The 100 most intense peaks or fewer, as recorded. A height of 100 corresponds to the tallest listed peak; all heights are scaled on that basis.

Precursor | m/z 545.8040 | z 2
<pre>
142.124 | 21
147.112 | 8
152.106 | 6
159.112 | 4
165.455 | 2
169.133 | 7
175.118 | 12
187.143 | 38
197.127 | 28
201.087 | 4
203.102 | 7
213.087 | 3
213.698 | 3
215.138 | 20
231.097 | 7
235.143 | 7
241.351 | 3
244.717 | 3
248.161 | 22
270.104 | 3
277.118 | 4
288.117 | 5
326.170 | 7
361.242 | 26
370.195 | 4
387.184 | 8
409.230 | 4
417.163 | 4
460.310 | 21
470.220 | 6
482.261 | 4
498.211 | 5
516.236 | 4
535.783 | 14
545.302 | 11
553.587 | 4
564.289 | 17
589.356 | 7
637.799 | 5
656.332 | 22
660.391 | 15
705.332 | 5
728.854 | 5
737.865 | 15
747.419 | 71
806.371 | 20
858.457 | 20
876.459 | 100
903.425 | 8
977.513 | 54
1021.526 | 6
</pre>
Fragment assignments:
147.112	y1
187.143	a2
197.127	b2-H2O
201.087	internal AE
203.102	internal TE-CO
213.087	internal TE-H2O
215.138	b2
231.097	internal TE
248.161	y2
288.117	internal ESA
326.170	b3-H2O
361.242	y3
387.184	internal SAEV
417.163	internal ESAE
460.310	y4
589.356	y5
660.391	y6
747.419	y7
858.457	y8-H2O
876.459	y8
977.513	y9
Best candidate: LTESAEVLTK - 99%
PTMs: none | Calculated monoisotopic mass: 1089.5918 Da | Matched intensity: 67% | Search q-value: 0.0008 | Precursor neutral mass: 1089.593 Da | Residues the ladder does not order: none

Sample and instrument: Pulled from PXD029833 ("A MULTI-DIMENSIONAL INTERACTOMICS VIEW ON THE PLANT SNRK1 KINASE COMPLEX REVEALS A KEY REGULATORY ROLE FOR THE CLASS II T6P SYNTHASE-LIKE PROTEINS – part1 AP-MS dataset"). The sample under study is from Arabidopsis thaliana. The digesting enzyme was trypsin.